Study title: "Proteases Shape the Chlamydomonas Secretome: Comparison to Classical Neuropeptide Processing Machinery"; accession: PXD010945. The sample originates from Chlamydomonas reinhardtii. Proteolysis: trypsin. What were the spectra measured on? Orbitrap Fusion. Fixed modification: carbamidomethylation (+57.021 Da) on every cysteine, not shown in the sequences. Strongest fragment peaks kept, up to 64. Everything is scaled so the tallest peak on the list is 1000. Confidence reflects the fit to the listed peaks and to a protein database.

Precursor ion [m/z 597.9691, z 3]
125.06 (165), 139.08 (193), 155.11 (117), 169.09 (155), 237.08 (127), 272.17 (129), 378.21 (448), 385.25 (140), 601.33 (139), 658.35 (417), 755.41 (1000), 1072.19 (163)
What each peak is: 272.17 is y2; 378.21 is y7++; 385.25 is y3; 601.33 is y5; 658.35 is y6; 755.41 is y7
Peptide call: IFDQDFGTLPGTDLPR [good, 90%]
Modifications: none
Elemental formula: C81H122N20O26
Error: +0.9 ppm
Backbone bonds with an ion: 5 of 15
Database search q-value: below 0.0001
Order taken from the database: I1-L9, T12-D13, P15-R16